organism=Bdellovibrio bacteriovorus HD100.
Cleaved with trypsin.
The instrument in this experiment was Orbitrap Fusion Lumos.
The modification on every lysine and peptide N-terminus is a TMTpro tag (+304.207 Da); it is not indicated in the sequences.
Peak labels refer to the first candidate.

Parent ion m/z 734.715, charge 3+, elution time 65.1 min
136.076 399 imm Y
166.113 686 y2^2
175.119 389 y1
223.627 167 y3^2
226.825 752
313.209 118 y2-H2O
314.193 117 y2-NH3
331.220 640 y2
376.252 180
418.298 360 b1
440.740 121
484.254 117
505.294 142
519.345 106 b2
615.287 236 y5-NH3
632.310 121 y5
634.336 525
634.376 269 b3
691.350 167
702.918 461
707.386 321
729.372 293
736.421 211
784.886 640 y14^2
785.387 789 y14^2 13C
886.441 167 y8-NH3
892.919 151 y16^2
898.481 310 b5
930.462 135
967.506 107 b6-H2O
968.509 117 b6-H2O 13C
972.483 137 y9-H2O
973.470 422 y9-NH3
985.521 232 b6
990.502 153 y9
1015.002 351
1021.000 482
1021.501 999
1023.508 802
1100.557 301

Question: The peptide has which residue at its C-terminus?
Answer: It is arginine (R).

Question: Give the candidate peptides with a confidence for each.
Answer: ITDTYSNISSAIGEDRR (0.99)

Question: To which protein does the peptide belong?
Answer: Peptidase T (pepT, Q6MJ83), residues 323 to 339.

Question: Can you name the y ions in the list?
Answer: y1, y2, y3, y5, y9, y14 and y16.

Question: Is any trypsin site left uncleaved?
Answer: Yes, 1; the enzyme did not cut after R16.